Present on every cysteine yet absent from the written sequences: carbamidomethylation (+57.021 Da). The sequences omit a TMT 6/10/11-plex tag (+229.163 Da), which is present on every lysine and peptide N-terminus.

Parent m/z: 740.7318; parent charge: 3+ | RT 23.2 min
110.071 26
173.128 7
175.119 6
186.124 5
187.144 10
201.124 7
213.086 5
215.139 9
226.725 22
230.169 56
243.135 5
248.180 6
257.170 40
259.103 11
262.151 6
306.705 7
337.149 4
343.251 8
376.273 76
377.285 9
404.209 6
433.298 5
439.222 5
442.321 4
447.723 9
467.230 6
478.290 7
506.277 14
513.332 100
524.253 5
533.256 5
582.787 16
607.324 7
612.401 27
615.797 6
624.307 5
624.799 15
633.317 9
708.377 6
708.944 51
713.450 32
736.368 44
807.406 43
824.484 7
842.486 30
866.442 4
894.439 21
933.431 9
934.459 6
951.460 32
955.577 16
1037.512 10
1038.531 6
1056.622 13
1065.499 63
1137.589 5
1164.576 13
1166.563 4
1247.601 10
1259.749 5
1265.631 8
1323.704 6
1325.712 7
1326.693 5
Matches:
#1 FETEASGNVTLETVHK - 99%
Modified residues: only the fixed ones
Mass error: -4.7 ppm
Observed mass: 2219.174 Da
Labelled peaks:
376.273: y1
513.332: y2
257.170: y2++
612.401: y3
306.705: y3++
713.450: y4
842.486: y5
955.577: y6
478.290: y6++
1056.622: y7
506.277: b2
607.324: b3
736.368: b4
807.406: b5
894.439: b6
951.460: b7
1065.499: b8
1164.576: b9
1265.631: b10
824.484: y5-H2O
1247.601: b10-H2O
708.377: a4
866.442: a6
1037.512: a8
173.128: int(VT-CO)
187.144: int(TL-CO)
201.124: int(VT)
215.139: int(TL)
243.135: int(LE)
259.103: int(SGN)
467.230: int(ETVH)
110.071: H immonium
230.169: intact tag
1038.531: a8 13C

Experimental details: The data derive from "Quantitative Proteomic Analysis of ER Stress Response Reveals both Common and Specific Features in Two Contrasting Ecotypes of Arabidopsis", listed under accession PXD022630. This one is from Arabidopsis thaliana. Experimental condition: material: whole seedlings. Protease used: trypsin. Fragmentation: HCD; instrument: Q Exactive.